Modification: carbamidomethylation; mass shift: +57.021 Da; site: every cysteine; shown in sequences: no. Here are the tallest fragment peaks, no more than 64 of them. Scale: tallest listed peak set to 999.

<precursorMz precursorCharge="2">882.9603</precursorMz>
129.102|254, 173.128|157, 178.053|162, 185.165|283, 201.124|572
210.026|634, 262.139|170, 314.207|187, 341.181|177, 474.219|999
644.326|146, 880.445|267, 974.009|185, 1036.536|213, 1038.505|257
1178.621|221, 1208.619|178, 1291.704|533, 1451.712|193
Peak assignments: y2 262.14; y4 474.22; y6 644.33; y8 880.45; y10 1036.54; y12 1208.62; y14 1451.71; b2 201.12; b3 314.21; b12 1178.62; b13 1291.70; a2 173.13; internal PDK 341.18
Possible identities:
1. SLLENTAGVVHGIPDKD	99%
Mods: none
Formula: C76H125N21O27
Monoisotopic mass: 1763.9054 Da
Precursor error: +0.4 ppm
Intensity explained: 69%
Protein match: Sulfatase N-terminal domain-containing protein (PA1689, Q9I338)
Stretches of unproven order: S1-L2, E4-N5, T6-A7, G8-V9, V10-H11, P14-D15, K16-D17

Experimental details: The sample analysed here came from Pseudomonas aeruginosa PAO1. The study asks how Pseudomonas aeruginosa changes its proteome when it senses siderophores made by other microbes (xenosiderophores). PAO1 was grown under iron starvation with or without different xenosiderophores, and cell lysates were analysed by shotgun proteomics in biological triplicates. Experimental condition: strain: PAO1; material: cell lysate; medium: iron-starvation medium. The proteins were cleaved with trypsin. What were the spectra measured on? Q Exactive.